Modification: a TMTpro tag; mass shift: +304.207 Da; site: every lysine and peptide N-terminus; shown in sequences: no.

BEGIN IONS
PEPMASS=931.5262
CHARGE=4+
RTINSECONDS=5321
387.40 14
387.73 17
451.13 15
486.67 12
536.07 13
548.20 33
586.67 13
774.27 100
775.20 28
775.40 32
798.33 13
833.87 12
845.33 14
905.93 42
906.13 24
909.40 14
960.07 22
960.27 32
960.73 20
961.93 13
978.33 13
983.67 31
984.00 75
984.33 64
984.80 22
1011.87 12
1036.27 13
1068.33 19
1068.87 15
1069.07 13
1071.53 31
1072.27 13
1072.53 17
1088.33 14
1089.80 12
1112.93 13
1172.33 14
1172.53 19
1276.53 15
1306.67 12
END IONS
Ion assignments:
| m/z | ion |
|---|---|
| 451.13 | y1 +K |
| 548.20 | y2 +P |
| 774.27 | y4 +PE |
| 387.73 | y4²⁺ |
| 845.33 | y5 +A |
| 1276.53 | y23²⁺ |
| 486.67 | b9²⁺ |
| 1071.53 | b10 +V |
| 1172.53 | b11 +T |
| 586.67 | b11²⁺ |
| 798.33 | b16²⁺ |
| 833.87 | b17²⁺ +A |
| 1112.93 | b23²⁺ |
| 775.20 | y4 13C |
Candidates:
1) AVAAAAAAAVTPAAIAAATTTLAQEEPVAAPEPK - 60%
Measured neutral mass: 3722.076 Da

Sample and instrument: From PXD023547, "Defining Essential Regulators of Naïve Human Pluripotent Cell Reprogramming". Sample origin: Homo sapiens. Proteins were subjected to digestion with trypsin. Mass spectrometer Orbitrap Fusion Lumos, fragmentation CID. Expect fragment mass errors of up to 0.5 m/z.